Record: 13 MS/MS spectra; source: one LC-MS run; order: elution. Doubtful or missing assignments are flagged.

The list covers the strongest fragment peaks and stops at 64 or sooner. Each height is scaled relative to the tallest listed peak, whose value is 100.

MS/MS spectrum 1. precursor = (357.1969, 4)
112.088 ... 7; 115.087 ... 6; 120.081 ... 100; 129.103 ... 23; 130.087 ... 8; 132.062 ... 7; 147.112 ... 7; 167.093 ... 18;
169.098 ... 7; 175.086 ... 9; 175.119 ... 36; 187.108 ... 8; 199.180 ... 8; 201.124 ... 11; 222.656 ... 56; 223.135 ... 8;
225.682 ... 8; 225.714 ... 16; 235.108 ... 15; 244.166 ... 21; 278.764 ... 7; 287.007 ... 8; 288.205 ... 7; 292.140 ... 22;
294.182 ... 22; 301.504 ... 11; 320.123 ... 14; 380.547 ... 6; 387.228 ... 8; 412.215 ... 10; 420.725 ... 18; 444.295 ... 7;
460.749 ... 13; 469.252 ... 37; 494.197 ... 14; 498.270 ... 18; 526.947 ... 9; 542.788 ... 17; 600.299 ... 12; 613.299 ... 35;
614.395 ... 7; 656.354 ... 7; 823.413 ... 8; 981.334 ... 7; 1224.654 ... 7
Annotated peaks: y1 = 175.12, y3++ = 222.66, y6++ = 420.73, y7++ = 469.25, y8++ = 542.79, y9++ = 600.30, y6-NH3 = 823.41, y6-NH3++ = 412.22, a2 = 199.18, internal-PH(cam) = 292.14, internal-PH(cam)SD = 494.20, immonium R-NH3 = 112.09, immonium F = 120.08
Candidate peptides:
#1 ILDFPH(cam)SDLRR | 0.60
#2 ILDFPHSD(cam)LRR | 0.15
The peaks do not settle the modification site.

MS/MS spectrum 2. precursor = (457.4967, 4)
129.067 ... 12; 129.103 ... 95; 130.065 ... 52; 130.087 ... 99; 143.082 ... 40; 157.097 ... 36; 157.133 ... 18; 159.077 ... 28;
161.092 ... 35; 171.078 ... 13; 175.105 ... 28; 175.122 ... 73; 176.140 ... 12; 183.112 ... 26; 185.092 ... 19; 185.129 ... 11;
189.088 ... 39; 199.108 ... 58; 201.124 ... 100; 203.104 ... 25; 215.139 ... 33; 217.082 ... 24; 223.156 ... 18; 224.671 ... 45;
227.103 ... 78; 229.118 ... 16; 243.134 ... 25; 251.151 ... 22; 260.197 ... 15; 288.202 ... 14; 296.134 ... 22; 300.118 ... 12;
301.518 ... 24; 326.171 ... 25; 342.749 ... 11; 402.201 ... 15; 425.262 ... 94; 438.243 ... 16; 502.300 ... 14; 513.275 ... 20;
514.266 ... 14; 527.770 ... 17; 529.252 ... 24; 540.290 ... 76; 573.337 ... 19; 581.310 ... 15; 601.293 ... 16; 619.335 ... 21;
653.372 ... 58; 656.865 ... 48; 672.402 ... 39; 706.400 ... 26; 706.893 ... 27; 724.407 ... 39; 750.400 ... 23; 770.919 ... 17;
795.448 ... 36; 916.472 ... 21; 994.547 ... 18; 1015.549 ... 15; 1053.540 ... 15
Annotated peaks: y1 = 175.12, y2 = 288.20, y3 = 425.26, y4 = 540.29, y5 = 653.37, y6 = 724.41, y7 = 795.45, y9 = 994.55, y11++ = 619.34, b2 = 203.10, y6-H2O = 706.40, b2-H2O = 185.09, b3-H2O = 300.12, a2 = 175.11, internal-SAKD = 402.20
Candidate peptides:
#1 TTDLSAKDAQAAIDHLR via the M+1 peak | 0.90

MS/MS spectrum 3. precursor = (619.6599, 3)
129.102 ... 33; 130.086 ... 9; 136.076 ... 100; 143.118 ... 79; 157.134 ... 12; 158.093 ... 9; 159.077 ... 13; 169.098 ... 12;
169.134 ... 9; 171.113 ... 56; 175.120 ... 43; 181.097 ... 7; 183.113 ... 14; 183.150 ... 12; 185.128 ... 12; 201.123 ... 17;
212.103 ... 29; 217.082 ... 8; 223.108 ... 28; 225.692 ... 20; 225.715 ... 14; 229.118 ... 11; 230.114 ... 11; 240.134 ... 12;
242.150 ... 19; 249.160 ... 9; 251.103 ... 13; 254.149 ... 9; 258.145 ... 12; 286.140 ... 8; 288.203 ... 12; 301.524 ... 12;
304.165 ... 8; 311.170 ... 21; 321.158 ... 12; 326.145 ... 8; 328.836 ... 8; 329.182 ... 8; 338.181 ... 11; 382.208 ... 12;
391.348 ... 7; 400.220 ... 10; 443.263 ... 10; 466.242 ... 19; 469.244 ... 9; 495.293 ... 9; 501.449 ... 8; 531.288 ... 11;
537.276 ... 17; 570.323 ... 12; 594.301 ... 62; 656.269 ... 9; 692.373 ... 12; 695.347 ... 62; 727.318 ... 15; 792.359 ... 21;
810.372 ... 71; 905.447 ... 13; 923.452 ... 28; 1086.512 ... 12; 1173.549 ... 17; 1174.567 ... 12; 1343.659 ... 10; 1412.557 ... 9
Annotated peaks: y1 = 175.12, y2 = 338.18, y3 = 466.24, y4 = 537.28, y5 = 594.30, y6 = 695.35, y7 = 810.37, y8 = 923.45, y9 = 1086.51, y10 = 1173.55, y12 = 1343.66, b2 = 171.11, b3 = 242.15, b4 = 329.18, b5 = 400.22, b7 = 570.32, y1-NH3 = 158.09, y2-NH3 = 321.16, y7-H2O = 792.36, y8-H2O = 905.45, b4-H2O = 311.17, b5-H2O = 382.21, b6-H2O = 495.29, a2 = 143.12, internal-AL-CO = 157.13, internal-AS = 159.08, internal-LS-H2O = 183.11, internal-AL = 185.13, internal-LS = 201.12, internal-ASA-H2O = 212.10, internal-DT = 217.08, internal-SY-CO = 223.11, internal-LD = 229.12, internal-ASA = 230.11, internal-VAS-H2O = 240.13, internal-SY = 251.10, internal-VAS = 258.15, immonium Y = 136.08
Candidate peptides:
#1 AVASALGLSYLDTGAQYR via the M+1 peak | 0.99

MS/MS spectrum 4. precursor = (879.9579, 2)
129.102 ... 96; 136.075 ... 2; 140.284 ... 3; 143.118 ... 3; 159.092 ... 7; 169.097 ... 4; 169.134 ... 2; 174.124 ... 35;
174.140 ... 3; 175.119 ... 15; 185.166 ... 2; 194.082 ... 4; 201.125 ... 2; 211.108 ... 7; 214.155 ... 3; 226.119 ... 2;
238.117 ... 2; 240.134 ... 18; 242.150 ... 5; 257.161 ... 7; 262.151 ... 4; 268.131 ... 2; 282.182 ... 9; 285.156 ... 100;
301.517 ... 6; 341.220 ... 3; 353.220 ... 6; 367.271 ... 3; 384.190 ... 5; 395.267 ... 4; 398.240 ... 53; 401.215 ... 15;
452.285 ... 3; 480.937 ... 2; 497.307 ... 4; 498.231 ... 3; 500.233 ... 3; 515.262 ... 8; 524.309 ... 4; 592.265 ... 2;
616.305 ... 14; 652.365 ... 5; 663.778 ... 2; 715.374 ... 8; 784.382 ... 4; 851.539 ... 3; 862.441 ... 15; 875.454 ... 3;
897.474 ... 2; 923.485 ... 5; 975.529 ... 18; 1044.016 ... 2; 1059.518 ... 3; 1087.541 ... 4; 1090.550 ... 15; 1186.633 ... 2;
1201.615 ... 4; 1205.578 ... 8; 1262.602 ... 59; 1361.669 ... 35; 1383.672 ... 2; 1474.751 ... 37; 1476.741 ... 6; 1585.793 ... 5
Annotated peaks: y1 = 175.12, y3 = 401.22, y4 = 515.26, y5 = 616.31, y6 = 715.37, y7 = 862.44, y8 = 975.53, y9 = 1090.55, y10 = 1205.58, y11 = 1262.60, y12 = 1361.67, y13 = 1474.75, b2 = 285.16, b3 = 398.24, b4 = 497.31, b7 = 784.38, b8 = 897.47, y3-NH3 = 384.19, y4-NH3 = 498.23, y14-NH3 = 1585.79, b2-NH3 = 268.13, a1 = 129.10, a2 = 257.16, internal-VT = 201.13, internal-QL-CO = 214.16, internal-QL = 242.15, internal-QLV = 341.22
Candidate peptides:
#1 (cam)-VQLVGDDLFVTNPER | 0.50
#2 (cam)-VQIVGDDLFVTNPER | 0.20
The I/L forms fit the peaks equally well.

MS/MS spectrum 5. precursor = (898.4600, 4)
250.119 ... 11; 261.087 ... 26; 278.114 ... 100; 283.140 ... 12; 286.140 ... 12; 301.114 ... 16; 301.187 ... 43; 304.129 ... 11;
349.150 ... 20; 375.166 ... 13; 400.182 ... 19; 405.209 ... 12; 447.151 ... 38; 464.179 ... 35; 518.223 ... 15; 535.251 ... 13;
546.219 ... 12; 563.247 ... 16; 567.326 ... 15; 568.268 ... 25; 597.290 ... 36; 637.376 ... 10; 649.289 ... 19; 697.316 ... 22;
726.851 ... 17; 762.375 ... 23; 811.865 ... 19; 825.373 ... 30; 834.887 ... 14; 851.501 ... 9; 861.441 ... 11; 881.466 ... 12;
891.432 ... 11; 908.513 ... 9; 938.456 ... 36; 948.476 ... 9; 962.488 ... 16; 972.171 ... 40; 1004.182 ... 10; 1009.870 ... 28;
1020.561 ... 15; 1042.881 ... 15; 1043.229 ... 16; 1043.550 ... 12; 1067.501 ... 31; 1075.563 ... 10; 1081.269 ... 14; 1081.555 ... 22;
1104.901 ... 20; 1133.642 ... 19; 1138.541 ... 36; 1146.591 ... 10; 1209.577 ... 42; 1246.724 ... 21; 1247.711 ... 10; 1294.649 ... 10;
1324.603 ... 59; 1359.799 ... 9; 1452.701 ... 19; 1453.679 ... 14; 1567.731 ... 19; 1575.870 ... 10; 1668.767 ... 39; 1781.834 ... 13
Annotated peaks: y3 = 405.21, y4 = 568.27, y5 = 697.32, y6 = 825.37, y7 = 938.46, y8 = 1067.50, y9 = 1138.54, y10 = 1209.58, y11 = 1324.60, y12 = 1452.70, y12++ = 726.85, y13 = 1567.73, y14 = 1668.77, y14++ = 834.89, y15 = 1781.83, y15++ = 891.43, y27+++ = 972.17, y28+++ = 1009.87, y29+++ = 1042.88, y31+++ = 1104.90, b2 = 278.11, b3 = 349.15, b4 = 464.18, b5 = 563.25, b2-NH3 = 261.09, b4-NH3 = 447.15, b5-NH3 = 546.22, a2 = 250.12, a5 = 535.25, internal-GPQ = 283.14, internal-ADV = 286.14, internal-NAD = 301.11, internal-NADV = 400.18
Candidate peptides:
#1 YNADVLGGGRPVLTGPQIITDKDAAELQEYTER via the M+1 peak | 0.85
#2 YNADVLGGGRPVLTGPQ(deam)IITDKDAAELQEYTER | 0.10
The extra dalton could be deamidation or an isotope peak.

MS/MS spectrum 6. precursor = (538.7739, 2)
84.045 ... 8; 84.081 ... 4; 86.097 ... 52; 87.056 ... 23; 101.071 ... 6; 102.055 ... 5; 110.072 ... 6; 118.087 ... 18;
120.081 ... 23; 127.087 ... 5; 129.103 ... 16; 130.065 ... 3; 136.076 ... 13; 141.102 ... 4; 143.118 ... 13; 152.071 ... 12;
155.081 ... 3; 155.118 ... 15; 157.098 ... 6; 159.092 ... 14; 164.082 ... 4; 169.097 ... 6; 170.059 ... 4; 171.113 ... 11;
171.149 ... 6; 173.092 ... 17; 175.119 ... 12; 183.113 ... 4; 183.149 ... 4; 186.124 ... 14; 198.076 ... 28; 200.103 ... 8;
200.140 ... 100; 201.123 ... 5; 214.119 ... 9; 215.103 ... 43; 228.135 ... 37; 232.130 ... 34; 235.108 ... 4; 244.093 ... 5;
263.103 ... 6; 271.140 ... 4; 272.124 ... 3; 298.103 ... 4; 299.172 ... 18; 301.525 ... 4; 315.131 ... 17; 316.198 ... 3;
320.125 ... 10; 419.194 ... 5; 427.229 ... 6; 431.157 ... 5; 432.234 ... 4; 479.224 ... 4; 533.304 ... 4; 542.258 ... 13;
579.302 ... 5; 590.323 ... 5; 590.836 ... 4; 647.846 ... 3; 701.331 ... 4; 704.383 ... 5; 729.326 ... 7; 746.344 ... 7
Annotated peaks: y1 = 118.09, y2 = 232.13, b2 = 228.14, b3 = 299.17, b4 = 427.23, b5 = 542.26, b7 = 746.34, y2-H2O = 214.12, y2-NH3 = 215.10, b7-NH3 = 729.33, a1 = 87.06, a2 = 200.14, internal-GV-CO = 129.10, internal-GV = 157.10, internal-AQ = 200.10, internal-DF-CO = 235.11, internal-QD = 244.09, internal-DF = 263.10, internal-GVN = 271.14, internal-AQD = 315.13, internal-DFG = 320.13, internal-DFGV = 419.19, immonium Q-NH3 = 84.05, immonium L/I = 86.10, immonium Q = 101.07, immonium F = 120.08
Candidate peptides:
#1 (cam)-GIAQDFGVNV | 0.75

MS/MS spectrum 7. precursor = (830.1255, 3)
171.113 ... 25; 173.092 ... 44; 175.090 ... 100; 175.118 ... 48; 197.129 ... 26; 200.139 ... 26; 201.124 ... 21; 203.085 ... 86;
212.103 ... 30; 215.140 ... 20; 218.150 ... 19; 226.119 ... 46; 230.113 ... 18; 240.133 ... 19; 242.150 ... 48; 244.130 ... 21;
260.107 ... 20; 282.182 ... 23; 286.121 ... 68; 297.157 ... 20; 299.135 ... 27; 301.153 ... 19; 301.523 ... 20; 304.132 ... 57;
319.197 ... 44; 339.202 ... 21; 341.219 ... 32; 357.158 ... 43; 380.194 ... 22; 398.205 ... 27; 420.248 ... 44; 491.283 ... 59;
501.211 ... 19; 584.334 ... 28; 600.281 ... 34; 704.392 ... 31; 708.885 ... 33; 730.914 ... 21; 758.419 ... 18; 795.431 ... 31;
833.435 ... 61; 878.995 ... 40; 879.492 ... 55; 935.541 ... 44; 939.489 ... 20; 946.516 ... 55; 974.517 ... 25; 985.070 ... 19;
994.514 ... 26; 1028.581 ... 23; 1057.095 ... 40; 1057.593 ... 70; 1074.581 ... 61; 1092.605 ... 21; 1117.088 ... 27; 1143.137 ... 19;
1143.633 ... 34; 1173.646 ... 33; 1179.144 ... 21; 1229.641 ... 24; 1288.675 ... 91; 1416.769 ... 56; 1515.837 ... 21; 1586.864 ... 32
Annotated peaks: y2 = 218.15, y3 = 319.20, y4 = 420.25, y5 = 491.28, y7 = 704.39, y8 = 833.44, y9 = 946.52, y10 = 1074.58, y11 = 1173.65, y12 = 1288.68, y13 = 1416.77, y13++ = 708.89, y14 = 1515.84, y14++ = 758.42, y15 = 1586.86, y17++ = 879.00, y18++ = 935.54, y19++ = 985.07, y20++ = 1028.58, y21++ = 1057.10, y22++ = 1092.61, y23++ = 1143.14, b2 = 203.09, b3 = 304.13, y2-H2O = 200.14, y2-NH3 = 201.12, b3-H2O = 286.12, b4-H2O = 357.16, b6-H2O = 501.21, b7-H2O = 600.28, a2 = 175.09, internal-IG = 171.11, internal-AT = 173.09, internal-TAG-H2O = 212.10, internal-TAG = 230.11, internal-QI = 242.15, internal-KD = 244.13, internal-ATAG = 301.15, internal-VQI = 341.22, y17++ isotope = 879.49, y21++ isotope = 1057.59, y23++ isotope = 1143.63
Candidate peptides:
#1 MATAGSVIGLAVKDVQIENVATTAK via the M+1 peak | 0.99

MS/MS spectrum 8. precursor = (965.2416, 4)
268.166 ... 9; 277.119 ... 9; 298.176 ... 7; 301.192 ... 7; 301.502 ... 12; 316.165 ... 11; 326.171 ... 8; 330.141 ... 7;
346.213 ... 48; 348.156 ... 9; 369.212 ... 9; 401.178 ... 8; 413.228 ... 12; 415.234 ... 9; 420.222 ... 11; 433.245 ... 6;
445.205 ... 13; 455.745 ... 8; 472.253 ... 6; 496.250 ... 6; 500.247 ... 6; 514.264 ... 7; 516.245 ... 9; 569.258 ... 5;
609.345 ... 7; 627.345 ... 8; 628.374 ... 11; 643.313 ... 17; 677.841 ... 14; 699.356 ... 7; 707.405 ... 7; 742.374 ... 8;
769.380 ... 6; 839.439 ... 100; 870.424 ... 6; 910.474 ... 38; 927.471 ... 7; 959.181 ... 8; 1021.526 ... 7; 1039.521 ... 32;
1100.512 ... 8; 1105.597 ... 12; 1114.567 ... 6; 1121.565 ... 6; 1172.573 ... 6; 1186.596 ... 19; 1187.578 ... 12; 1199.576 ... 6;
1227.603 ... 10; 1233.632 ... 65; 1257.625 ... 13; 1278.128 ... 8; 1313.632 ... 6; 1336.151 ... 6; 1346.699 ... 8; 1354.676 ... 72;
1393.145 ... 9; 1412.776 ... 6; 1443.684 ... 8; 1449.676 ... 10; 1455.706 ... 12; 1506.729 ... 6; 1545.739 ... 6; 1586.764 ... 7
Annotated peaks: y3 = 413.23, y5 = 643.31, y6 = 742.37, y7 = 839.44, y7++ = 420.22, y8 = 910.47, y8++ = 455.75, y9 = 1039.52, y10 = 1186.60, y11 = 1257.63, y12 = 1354.68, y12++ = 677.84, y13 = 1455.71, y14 = 1586.76, y20++ = 1121.57, y22++ = 1227.60, y23++ = 1278.13, y25++ = 1393.15, y26++ = 1449.68, b3 = 346.21, y9-H2O = 1021.53, internal-APV = 268.17, internal-FE = 277.12, internal-PVT = 298.18, internal-PAF = 316.17, internal-SGGQ = 330.14, internal-AFE = 348.16, internal-APVT = 369.21, internal-FVVS = 433.25, internal-PAFE = 445.21, internal-PAFEA = 516.25
Candidate peptides:
#1 VFVVSGGQALIDDTPDGRTELVMTPAFEAPVTETHR via the M+2 peak | 0.90

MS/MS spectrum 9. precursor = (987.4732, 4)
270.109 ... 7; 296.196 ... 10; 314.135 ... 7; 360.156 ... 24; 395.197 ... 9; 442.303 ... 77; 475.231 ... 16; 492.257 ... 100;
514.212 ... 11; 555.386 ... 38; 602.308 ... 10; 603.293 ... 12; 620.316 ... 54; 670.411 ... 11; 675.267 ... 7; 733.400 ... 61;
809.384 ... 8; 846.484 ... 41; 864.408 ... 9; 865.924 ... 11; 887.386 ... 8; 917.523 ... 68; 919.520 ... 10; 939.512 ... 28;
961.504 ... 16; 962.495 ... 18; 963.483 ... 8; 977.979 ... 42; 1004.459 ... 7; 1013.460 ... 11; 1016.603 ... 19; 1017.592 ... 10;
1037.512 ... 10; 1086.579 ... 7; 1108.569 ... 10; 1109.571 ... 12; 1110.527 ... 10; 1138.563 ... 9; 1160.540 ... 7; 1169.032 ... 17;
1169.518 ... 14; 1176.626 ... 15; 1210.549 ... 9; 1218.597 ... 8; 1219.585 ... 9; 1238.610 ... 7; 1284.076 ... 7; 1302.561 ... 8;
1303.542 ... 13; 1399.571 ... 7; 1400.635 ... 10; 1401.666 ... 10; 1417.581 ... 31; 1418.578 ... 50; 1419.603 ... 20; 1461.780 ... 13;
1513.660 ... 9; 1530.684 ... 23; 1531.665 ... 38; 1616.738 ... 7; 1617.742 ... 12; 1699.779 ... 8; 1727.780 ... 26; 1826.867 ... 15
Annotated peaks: y4 = 492.26, y5 = 620.32, y6 = 733.40, y7 = 846.48, y8 = 917.52, y10 = 1176.63, b6 = 675.27, b18++ = 1013.46, b21++ = 1169.03, b23++ = 1284.08, y4-NH3 = 475.23, y5-NH3 = 603.29, b18-H2O++ = 1004.46, b22-H2O++ = 1210.55, internal-DPT = 314.14, internal-PFD = 360.16
Candidate peptides:
#1 EGEPFDPTIHEALMHSYAPDVTETTC(cam)VAILQPGYR via the M+2 peak | 0.90

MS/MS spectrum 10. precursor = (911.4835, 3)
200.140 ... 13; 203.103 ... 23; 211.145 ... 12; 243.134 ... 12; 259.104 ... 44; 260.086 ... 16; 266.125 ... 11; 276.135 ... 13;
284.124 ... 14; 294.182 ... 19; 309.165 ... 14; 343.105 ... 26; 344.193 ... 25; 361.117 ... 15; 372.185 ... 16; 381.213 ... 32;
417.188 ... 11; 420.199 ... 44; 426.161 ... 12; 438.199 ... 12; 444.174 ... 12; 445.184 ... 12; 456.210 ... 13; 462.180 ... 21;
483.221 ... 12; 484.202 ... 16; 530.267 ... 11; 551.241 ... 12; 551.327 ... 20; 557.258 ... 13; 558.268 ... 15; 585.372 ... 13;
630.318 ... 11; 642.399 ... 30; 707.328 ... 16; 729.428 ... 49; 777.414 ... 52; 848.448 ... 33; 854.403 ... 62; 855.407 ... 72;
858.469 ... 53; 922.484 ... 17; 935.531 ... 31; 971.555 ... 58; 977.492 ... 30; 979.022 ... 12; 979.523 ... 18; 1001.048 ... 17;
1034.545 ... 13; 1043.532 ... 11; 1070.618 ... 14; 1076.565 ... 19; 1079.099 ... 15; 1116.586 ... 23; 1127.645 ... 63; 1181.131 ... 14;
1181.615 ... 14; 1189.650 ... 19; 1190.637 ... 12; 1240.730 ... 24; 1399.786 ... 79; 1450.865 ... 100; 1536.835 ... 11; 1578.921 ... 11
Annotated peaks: y5 = 585.37, y6 = 642.40, y7 = 729.43, y8 = 858.47, y9 = 971.56, y10 = 1070.62, y11 = 1127.65, y12 = 1240.73, y14 = 1450.87, y15 = 1578.92, y18++ = 935.53, y19++ = 1001.05, y21++ = 1079.10, b2 = 203.10, b5 = 462.18, b5-H2O = 444.17, b6-H2O = 557.26, internal-SGD = 260.09, internal-PGHQ = 420.20
Candidate peptides:
#1 TTSGDIGVMPGHQPLLGVLESGPVTIR via the M+1 peak | 0.90

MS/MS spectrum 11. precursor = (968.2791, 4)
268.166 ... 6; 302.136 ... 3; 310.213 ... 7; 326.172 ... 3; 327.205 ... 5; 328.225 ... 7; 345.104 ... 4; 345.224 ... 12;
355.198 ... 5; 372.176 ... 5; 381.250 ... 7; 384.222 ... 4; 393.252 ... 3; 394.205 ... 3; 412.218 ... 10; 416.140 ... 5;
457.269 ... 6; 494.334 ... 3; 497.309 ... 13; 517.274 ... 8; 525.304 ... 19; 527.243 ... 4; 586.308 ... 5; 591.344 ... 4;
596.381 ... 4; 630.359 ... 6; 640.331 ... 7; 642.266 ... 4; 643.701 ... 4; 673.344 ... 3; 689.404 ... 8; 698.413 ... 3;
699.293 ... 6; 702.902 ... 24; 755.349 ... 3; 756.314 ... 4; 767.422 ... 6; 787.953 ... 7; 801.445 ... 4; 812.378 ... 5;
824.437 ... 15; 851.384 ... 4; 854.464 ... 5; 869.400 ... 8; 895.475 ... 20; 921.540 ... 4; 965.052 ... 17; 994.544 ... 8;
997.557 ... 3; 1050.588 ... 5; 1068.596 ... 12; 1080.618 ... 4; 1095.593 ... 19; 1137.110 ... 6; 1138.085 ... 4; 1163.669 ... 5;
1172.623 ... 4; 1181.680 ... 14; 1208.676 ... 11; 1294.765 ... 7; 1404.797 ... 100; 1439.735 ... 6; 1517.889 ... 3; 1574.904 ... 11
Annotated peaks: y3 = 345.22, y5 = 517.27, y6 = 630.36, y7 = 767.42, y8 = 824.44, y9 = 895.48, y10 = 994.54, y11 = 1095.59, y12 = 1208.68, y14 = 1404.80, y14++ = 702.90, y15 = 1517.89, y16 = 1574.90, y16++ = 787.95, y20++ = 965.05, y20+++ = 643.70, y24++ = 1137.11, y25++ = 1172.62, b3 = 328.23, b4 = 457.27, b5 = 586.31, b6 = 673.34, b7 = 801.45, b9 = 997.56, b10 = 1068.60, b11 = 1181.68, b11++ = 591.34, b12 = 1294.77, b13++ = 698.41, b3-H2O = 310.21, b10-H2O = 1050.59, b11-H2O = 1163.67, b13-H2O++ = 689.40, internal-PVA = 268.17, internal-TEA = 302.14, internal-GGDD = 345.10, internal-PSGL = 355.20, internal-LEE = 372.18, internal-PVAL = 381.25, internal-PSGLG = 412.22, internal-PVALL = 494.33, internal-PSGLGI = 525.30
Candidate peptides:
#1 TILEESKPVALLTEAGGDDPSGLGIPVITVAGHLGDAVR via the M+2 peak | 0.99

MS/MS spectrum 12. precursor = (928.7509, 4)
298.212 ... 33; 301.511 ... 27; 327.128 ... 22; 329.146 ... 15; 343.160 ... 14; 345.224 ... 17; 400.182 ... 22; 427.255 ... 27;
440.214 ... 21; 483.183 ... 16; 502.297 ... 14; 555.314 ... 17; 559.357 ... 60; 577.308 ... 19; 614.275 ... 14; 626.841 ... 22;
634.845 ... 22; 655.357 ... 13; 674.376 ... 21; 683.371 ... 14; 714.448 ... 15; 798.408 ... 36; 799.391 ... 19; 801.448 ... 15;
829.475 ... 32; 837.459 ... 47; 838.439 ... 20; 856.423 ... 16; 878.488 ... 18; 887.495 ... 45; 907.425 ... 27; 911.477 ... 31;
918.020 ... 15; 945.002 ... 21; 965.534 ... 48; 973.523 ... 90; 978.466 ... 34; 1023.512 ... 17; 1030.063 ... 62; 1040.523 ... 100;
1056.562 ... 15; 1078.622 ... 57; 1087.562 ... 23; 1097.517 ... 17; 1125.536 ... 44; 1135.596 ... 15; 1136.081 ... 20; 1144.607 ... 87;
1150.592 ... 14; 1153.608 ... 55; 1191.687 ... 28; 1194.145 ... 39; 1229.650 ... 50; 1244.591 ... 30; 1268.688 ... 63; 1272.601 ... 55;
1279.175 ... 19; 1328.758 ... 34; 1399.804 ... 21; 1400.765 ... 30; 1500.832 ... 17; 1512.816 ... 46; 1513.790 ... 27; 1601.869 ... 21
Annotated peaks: y3 = 345.22, y5 = 559.36, y6 = 674.38, y7 = 837.46, y8 = 965.53, y9 = 1078.62, y10 = 1191.69, y11 = 1328.76, y12 = 1399.80, y13 = 1500.83, y14 = 1601.87, y14++ = 801.45, y16++ = 887.50, y17++ = 945.00, y18++ = 973.52, y19++ = 1030.06, y20++ = 1087.56, y21++ = 1144.61, y22++ = 1194.15, y23++ = 1229.65, y24++ = 1279.18, b3 = 298.21, b4 = 427.26, b5 = 555.31, b7 = 683.37, b8 = 798.41, b9 = 911.48, b10 = 1040.52, b11 = 1153.61, y16-H2O++ = 878.49, y21-NH3++ = 1136.08, b10-NH3 = 1023.51, b11-H2O = 1135.60, internal-VND = 329.15, internal-NDL = 343.16, internal-AVND = 400.18
Candidate peptides:
#1 ALLEQGADIEIVAVNDLGDTATTAHLLKYDTILGR via the M+2 peak | 0.99

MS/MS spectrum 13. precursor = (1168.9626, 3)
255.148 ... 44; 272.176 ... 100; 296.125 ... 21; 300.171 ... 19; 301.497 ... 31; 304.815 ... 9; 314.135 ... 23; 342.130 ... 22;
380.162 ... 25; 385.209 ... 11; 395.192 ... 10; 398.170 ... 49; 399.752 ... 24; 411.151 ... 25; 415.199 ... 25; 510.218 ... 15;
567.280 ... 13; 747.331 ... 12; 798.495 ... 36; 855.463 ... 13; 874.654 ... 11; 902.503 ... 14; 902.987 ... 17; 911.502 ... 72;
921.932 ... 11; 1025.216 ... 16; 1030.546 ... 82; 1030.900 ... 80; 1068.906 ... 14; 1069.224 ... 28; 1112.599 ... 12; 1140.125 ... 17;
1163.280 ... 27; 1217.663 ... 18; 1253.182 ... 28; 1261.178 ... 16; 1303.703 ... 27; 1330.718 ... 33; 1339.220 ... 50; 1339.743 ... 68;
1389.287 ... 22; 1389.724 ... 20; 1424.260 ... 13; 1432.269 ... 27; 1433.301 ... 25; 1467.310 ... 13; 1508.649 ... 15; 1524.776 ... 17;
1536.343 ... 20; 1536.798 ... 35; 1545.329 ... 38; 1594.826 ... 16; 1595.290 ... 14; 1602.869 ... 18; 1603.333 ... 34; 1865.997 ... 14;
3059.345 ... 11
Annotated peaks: y7 = 798.50, y7++ = 399.75, y16++ = 911.50, y22++ = 1217.66, y23++ = 1253.18, y24++ = 1303.70, y25++ = 1339.22, y27++ = 1432.27, y29++ = 1545.33, y30++ = 1602.87, y30+++ = 1068.91, b2 = 300.17, b3 = 415.20, y14-NH3 = 1594.83, y16-H2O++ = 902.50, y16-NH3++ = 902.99, y25-NH3++ = 1330.72, y29-H2O++ = 1536.34, y29-NH3++ = 1536.80, a2 = 272.18, internal-PES-H2O = 296.13, internal-PES = 314.14, internal-DPE = 342.13
Candidate peptides:
#1 WIDPESVATAVITAIDLPRDAEINDLTVRPGR via the M+1 peak | 0.90

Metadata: The sample analysed here came from Streptomyces peucetius subsp. caesius. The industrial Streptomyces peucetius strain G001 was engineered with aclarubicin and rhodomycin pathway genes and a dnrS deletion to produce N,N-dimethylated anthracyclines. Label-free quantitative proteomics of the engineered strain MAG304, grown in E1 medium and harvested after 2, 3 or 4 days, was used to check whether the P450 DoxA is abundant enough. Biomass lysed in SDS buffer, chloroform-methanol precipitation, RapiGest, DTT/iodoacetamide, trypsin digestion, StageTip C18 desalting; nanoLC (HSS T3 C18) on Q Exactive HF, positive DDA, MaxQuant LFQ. Proteolysis: trypsin. Setup: Q Exactive HF, HCD.